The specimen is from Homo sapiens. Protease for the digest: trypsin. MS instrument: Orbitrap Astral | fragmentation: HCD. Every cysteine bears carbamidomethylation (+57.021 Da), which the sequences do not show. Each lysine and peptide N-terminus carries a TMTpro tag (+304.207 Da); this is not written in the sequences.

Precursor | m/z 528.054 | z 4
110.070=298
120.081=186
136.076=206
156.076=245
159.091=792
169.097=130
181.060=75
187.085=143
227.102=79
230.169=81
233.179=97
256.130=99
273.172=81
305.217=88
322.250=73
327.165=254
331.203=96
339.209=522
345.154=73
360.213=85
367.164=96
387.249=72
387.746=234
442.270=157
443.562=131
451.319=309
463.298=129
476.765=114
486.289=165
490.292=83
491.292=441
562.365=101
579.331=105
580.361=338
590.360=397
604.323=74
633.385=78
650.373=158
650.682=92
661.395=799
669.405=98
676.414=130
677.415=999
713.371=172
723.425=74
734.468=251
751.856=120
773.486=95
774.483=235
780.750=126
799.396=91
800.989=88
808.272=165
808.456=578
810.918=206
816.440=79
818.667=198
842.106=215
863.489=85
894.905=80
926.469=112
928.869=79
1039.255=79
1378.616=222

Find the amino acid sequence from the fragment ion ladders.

The precursor m/z of 528.054 at charge 4+ translates to a neutral mass of 2108.187 Da.

y series from the C-terminal end, starting value H2O + H+ (19.018):
y1 451.319: +432.301 = K(+304.21)
y2 580.361: +129.042 = E
y3 677.415: +97.054 = P
y4 863.489: +186.074 = W
From the final y ion to the whole peptide (MH+): 1245.71 = unidentified residues

In the b series, reading runs from the N-terminus and begins at a proton (1.007):
b1 491.292: +490.285 = W with the terminal +304.21
b2 590.360: +99.068 = V
b3 661.395: +71.035 = A
b4 774.483: +113.088 = L/I

b 774.483 plus y 863.489 differs from the neutral mass plus two protons by 472.23 = unidentified residues

Partial sequence: WVAL<472.23>WPEK. Leu and Ile weigh the same, so both are written L.

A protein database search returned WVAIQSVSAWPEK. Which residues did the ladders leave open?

472.23: QSVSA, 472.228 by calculation
Whole peptide: calculated 2108.192 Da, measured 2108.187.

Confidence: near certain, 99%
Assigned peaks:
159.091 → imm(W)
227.102 → int PE
339.209 → y3²⁺
345.154 → int SAW
451.319 → y1
463.298 → a1
491.292 → b1
562.365 → a2
580.361 → y2
590.360 → b2
661.395 → b3
677.415 → y3
774.483 → b4
863.489 → y4